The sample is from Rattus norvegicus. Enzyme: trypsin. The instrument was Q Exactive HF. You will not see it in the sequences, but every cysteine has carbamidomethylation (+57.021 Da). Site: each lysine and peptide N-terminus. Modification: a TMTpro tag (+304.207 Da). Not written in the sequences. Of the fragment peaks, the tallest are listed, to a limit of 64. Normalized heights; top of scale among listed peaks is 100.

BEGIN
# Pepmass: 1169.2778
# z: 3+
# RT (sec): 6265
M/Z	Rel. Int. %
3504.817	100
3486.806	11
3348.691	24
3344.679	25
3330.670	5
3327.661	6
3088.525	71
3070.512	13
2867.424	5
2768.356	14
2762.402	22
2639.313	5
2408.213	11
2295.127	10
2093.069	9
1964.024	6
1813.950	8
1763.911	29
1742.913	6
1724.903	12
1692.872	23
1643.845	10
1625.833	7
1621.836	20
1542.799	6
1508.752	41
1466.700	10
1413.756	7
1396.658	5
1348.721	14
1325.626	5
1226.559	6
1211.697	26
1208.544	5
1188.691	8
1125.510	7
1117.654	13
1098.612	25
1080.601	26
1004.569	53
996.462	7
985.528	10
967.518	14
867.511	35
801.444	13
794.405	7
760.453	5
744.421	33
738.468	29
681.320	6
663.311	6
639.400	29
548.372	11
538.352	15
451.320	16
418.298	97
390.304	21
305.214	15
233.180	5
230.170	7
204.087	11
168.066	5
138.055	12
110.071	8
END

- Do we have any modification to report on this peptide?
  Yes, namely deamidation on N5.

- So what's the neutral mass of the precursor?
  The neutral mass is 3504.812 Da, from (m/z − 1.00728) × 3.

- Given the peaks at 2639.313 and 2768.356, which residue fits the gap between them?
  The gap amounts to 129.043; the matching residue is glutamate (E) at residue mass 129.043.

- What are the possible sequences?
  LPGGN(+0.98)GPSILSDETVAAICCALHEVTSK - good

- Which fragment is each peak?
  - imm(H), 110.071
- intact tag, 305.214
- a1, 390.304
- b1, 418.298
- y1, 451.320
- y2, 538.352
- y3, 639.400
- y4, 738.468
- b5, 744.421
- b6, 801.444
- y5, 867.511
- b8-H2O, 967.518
- b8, 985.528
- y6, 1004.569
- b9-H2O, 1080.601
- b9, 1098.612
- y7, 1117.654
- y8, 1188.691
- b10, 1211.697
- y9, 1348.721
- b12, 1413.756
- y10, 1508.752
- b13, 1542.799
- y11, 1621.836
- b14-H2O, 1625.833
- b14, 1643.845
- y12, 1692.872
- b15-H2O, 1724.903
- b15, 1742.913
- y13, 1763.911
- b16, 1813.950
- y15, 1964.024
- y16, 2093.069
- y18, 2295.127
- y19, 2408.213
- b23, 2639.313
- y23, 2762.402
- b24, 2768.356
- b25, 2867.424
- y27-H2O, 3070.512
- y27, 3088.525

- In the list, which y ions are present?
  y1, y2, y3, y4, y5, y6, y7, y8, y9, y10, y11, y12, y13, y15, y16, y18, y19, y23 and y27.

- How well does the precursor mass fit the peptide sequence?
  Calculated m/z 1169.2769 implies an error of +0.7 ppm.

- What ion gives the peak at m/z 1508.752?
  m/z 1508.752 is identified as y10, representing the last 10 residues (CCALHEVTSK), charge 1+.

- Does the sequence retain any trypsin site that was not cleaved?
  None.